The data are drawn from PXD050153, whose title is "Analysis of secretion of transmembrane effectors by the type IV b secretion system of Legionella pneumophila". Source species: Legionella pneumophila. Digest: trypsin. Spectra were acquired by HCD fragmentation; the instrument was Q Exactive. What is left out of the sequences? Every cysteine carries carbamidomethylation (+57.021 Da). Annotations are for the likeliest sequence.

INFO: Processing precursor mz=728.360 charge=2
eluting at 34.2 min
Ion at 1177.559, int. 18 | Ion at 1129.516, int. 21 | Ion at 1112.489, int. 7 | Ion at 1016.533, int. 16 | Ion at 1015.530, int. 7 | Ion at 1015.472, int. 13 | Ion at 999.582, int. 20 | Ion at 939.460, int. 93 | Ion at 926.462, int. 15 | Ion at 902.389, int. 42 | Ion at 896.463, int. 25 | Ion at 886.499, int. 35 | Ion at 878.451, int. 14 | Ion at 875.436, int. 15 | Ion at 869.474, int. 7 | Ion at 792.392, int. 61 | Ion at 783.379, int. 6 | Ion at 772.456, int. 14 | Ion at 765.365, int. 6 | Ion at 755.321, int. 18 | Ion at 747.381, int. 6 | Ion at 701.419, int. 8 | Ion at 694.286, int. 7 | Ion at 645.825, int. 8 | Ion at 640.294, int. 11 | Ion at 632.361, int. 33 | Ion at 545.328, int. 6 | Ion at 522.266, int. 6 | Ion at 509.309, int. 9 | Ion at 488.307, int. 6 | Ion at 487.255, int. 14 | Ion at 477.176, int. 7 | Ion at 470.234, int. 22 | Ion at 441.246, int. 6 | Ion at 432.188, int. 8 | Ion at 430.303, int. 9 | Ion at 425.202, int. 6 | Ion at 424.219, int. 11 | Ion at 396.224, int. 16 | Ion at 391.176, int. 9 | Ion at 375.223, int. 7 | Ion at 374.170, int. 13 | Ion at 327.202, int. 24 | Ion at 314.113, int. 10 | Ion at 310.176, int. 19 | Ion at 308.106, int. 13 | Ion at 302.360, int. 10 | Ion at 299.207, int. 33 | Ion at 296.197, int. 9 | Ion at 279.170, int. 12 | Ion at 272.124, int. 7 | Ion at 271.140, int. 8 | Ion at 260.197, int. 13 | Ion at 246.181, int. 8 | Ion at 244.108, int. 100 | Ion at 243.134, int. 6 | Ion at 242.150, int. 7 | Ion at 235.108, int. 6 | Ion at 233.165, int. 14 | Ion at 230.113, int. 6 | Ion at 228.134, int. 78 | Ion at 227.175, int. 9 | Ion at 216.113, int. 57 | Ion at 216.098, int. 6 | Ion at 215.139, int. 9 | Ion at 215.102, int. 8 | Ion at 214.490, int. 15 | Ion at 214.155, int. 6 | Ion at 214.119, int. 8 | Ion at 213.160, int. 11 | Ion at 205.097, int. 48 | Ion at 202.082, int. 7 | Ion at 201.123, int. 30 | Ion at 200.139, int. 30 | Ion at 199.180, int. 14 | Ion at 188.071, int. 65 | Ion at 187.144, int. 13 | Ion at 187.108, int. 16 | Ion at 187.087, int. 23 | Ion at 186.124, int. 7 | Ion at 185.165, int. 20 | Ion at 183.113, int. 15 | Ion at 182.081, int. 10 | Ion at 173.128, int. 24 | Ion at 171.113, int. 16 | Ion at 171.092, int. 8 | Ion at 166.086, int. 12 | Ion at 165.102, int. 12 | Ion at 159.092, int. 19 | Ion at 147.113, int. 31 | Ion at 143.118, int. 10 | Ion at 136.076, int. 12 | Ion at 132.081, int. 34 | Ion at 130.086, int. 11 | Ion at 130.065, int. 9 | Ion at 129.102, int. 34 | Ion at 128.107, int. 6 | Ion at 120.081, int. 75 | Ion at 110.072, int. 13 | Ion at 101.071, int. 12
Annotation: {"120.081": "imm. F", "129.102": "y1-18", "130.086": "y1-17", "136.076": "imm. Y", "143.118": "a2", "147.113": "y1", "171.113": "b2", "200.139": "a3", "214.119": "int GGV", "228.134": "b3", "271.140": "int GVN", "299.207": "a4", "310.176": "y2", "327.202": "b4", "424.219": "b5-17", "425.202": "y3", "441.246": "b5", "640.294": "y5", "755.321": "y6", "902.389": "y7", "1015.472": "y8", "1112.489": "y9-17", "1129.516": "y9"}
Top hit: LGGVNLFDNTDYK
Estimated probability: 0.99
Mods: none
Backbone bonds with an ion: 10 of 12
Observed mass: 1454.705 Da
Residues the ladder does not order: L1-G2, N9-T10